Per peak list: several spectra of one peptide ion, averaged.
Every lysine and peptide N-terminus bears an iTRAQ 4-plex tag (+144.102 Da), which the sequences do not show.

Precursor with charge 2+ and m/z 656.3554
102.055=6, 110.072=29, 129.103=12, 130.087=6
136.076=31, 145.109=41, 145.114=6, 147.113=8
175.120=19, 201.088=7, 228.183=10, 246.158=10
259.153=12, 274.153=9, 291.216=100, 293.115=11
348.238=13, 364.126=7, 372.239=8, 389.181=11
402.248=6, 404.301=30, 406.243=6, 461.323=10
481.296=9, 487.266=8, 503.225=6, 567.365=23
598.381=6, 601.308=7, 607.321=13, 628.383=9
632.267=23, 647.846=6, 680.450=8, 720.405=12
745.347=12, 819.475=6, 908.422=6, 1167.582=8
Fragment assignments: 291.216: y1 +K; 404.301: y2 +I; 567.365: y3 +Y; 680.450: y4 +I; 274.153: b1 +E; 389.181: b2 +D; 503.225: b3 +N; 632.267: b4 +E; 745.347: b5 +I; 908.422: b6 +Y; 246.158: a1; 647.846: precursor-NH3²⁺; 102.055: imm(E); 136.076: imm(Y); 145.109: whole tag
Candidate: EDNEIYIK
Confidence: 0.99
Elemental formula: C53[13C]6H94N12[15N]2O19; Calculated mass: 1310.6962 Da; Explained intensity: 57%; Order taken from the database: none

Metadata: In terms of species, the sample is from Plasmodium falciparum. The spectra were recorded with HCD fragmentation.